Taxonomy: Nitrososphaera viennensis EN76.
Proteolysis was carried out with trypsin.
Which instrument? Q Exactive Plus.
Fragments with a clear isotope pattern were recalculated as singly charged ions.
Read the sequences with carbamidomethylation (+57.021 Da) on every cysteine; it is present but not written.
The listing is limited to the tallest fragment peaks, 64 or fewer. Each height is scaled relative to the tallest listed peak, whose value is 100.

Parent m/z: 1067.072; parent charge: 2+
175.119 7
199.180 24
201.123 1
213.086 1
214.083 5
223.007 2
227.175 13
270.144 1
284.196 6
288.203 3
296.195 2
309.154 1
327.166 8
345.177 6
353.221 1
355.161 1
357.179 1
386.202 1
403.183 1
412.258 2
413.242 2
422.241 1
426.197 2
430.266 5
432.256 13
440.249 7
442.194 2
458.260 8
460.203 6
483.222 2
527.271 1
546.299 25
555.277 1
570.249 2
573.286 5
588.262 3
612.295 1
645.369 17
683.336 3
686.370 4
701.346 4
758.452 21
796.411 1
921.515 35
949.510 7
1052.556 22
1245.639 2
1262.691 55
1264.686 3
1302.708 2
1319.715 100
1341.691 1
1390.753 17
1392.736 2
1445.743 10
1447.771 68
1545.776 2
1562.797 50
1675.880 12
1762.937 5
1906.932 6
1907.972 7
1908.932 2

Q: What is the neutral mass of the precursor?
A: 2132.129 Da; that is (m/z − 1.00728) times 2.

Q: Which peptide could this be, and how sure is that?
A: IIGSSLDGAGPLMYLVNGSIR
Match probability: 0.99

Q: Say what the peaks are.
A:
| m/z | ion |
|---|---|
| 175.119 | y1 |
| 288.203 | y2 |
| 432.256 | y4 |
| 546.299 | y5 |
| 645.369 | y6 |
| 758.452 | y7 |
| 921.515 | y8 |
| 1052.556 | y9 |
| 1262.691 | y11 |
| 1319.715 | y12 |
| 1390.753 | y13 |
| 1447.771 | y14 |
| 1562.797 | y15 |
| 1675.880 | y16 |
| 227.175 | b2 |
| 284.196 | b3 |
| 458.260 | b5 |
| 686.370 | b7 |
| 1545.776 | y15-17 |
| 353.221 | b4-18 |
| 440.249 | b5-18 |
| 199.180 | a2 |
| 430.266 | a5 |
| 201.123 | internal SL |
| 345.177 | internal IGSS |
| 357.179 | internal LDGA |
| 403.183 | internal SSLD |

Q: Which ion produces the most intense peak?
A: m/z 1319.715 represents y12, namely the last 12 residues (GPLMYLVNGSIR), charge 1+.

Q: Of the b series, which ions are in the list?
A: b2, b3, b5 and b7.

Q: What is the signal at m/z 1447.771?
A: m/z 1447.771 is due to y14, that is, the last 14 residues (GAGPLMYLVNGSIR), charge 1+.